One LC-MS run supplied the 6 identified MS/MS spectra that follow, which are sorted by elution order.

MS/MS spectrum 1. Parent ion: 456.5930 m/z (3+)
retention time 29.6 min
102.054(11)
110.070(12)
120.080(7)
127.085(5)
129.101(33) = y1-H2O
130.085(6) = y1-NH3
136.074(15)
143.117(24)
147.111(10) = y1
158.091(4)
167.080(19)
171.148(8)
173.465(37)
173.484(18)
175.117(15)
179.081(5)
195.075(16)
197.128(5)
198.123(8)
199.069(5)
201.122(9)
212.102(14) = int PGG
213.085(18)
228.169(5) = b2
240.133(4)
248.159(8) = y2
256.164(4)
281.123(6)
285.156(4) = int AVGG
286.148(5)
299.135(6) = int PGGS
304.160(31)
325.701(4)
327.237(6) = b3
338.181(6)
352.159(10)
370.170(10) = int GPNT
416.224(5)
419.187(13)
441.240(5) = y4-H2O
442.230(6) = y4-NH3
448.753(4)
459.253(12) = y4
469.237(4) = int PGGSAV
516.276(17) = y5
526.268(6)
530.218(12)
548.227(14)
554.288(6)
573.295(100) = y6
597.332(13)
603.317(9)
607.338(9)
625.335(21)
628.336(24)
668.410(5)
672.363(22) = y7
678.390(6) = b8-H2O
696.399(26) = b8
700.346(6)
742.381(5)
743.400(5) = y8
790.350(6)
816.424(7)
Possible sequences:
1. VKVPGGSAVGGPNTK (confidence 0.99)
Error: +0.2 ppm
Bond coverage: 9 of 14
Precursor neutral mass: 1366.757 Da

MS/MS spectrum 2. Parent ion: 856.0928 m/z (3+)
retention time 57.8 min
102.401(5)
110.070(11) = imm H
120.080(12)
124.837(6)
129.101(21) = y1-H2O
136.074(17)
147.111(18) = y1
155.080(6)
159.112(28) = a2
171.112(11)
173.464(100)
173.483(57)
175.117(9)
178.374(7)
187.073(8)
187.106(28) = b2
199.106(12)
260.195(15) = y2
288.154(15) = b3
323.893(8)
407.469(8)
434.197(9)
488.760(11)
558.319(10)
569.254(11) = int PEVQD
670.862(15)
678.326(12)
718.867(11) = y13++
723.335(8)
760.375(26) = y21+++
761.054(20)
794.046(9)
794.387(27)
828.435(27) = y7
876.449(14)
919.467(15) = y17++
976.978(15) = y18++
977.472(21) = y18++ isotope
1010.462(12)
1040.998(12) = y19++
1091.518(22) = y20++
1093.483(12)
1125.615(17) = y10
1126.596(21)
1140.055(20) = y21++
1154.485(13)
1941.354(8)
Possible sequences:
1. SVTPTQDSSNISSHPSIPEVQDIK (confidence 0.90)
Error: +0.3 ppm
Bond coverage: 11 of 23
Precursor neutral mass: 2565.257 Da

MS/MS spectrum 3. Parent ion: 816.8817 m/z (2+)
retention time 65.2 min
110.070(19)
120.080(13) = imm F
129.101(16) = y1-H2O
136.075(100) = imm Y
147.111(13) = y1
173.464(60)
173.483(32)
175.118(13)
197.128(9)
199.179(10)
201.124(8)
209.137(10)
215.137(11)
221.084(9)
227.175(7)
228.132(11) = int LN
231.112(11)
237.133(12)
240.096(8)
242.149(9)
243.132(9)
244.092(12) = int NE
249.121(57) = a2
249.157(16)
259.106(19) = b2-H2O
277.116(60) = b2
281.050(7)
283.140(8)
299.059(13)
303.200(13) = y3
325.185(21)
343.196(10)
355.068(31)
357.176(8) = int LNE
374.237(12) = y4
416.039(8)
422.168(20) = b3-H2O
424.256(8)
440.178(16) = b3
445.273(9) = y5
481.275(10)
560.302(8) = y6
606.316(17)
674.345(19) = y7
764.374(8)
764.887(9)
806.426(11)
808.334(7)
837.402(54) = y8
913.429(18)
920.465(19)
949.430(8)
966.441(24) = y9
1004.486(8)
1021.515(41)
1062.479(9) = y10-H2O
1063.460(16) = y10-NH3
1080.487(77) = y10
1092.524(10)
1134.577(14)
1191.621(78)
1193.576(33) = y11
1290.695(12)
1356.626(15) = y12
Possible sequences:
1. EFYLNEYNDAAGVK (confidence 0.99)
Error: +1.3 ppm
Bond coverage: 11 of 13
Protein match: Collagen alpha-6(VI) chain (H4Q32_017381, A0ABQ8LZM1)
Taxon: Labeo rohita
Precursor neutral mass: 1631.749 Da

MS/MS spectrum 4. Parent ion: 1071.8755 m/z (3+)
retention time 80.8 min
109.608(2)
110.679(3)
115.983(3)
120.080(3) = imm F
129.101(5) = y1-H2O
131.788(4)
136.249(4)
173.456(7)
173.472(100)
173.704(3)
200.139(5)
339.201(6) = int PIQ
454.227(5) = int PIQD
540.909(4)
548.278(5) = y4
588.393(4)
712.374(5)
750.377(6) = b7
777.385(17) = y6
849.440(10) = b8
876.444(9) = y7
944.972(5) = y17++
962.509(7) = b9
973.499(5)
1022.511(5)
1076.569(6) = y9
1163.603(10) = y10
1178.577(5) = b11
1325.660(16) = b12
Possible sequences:
1. LSHSPEVVLTDFPIQDSGQSSLVTQC[Carbamidomethyl]LQK (confidence 0.90)
Error: +0.7 ppm
Bond coverage: 10 of 28
Precursor neutral mass: 3212.605 Da

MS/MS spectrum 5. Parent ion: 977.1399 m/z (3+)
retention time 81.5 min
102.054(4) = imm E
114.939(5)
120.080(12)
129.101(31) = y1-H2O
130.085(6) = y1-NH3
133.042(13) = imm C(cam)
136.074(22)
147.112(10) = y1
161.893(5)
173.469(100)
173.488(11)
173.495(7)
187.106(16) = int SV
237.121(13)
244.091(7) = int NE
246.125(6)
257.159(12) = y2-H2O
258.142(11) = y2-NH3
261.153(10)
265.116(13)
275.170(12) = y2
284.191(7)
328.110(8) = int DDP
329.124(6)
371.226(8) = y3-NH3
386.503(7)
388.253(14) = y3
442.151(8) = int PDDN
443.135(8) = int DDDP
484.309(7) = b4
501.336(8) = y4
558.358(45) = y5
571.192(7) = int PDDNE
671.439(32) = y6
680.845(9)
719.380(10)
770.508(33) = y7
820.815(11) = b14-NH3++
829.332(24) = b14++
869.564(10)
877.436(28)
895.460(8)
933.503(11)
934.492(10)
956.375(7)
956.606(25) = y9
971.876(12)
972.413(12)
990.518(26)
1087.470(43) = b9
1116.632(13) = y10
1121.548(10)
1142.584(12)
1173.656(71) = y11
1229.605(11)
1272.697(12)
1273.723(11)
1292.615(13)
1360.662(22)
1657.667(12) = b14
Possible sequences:
1. IKLEEEDDDPDDNEVGC[Carbamidomethyl]SVVIGLIQK (confidence 0.99)
Error: +2.3 ppm
Bond coverage: 13 of 25
Protein match: Calpain-2 catalytic subunit-like protein (ROHU_009303, A0A498MZM9)
Taxon: Labeo rohita
Precursor neutral mass: 2928.398 Da

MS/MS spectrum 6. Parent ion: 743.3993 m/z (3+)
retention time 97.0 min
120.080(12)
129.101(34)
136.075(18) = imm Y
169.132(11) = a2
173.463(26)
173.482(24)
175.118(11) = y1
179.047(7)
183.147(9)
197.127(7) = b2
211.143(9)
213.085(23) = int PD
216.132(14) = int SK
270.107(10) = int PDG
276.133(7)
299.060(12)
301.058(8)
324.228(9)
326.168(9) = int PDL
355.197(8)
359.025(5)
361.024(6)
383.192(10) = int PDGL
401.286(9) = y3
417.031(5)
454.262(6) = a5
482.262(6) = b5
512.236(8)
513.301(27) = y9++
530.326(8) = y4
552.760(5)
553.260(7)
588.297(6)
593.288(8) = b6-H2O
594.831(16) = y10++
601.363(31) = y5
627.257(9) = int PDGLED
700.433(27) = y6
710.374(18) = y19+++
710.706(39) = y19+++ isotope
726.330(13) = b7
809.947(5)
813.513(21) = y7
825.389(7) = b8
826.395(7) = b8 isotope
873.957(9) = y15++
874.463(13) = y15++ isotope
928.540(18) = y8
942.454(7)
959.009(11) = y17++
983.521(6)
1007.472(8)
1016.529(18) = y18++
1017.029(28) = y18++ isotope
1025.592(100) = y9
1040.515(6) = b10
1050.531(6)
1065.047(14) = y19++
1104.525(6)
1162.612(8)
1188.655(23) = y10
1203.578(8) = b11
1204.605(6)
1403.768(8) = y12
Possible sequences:
1. VPDGLEDVSKYPDLVAELLR (confidence 0.99)
Error: +1.1 ppm
Bond coverage: 15 of 19
Precursor neutral mass: 2227.176 Da

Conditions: Species: Labeo rohita. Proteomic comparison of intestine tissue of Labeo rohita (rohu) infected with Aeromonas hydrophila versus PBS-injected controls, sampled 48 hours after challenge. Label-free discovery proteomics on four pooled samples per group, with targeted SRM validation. SDS lysis, FASP trypsin digestion, C18 tip cleanup; 1 ug peptides on Easy-nLC 1200 with Orbitrap Fusion, 120 min gradient, DDA, label-free quantification. Proteolysis: trypsin. MS instrument: Orbitrap Fusion | fragmentation: HCD.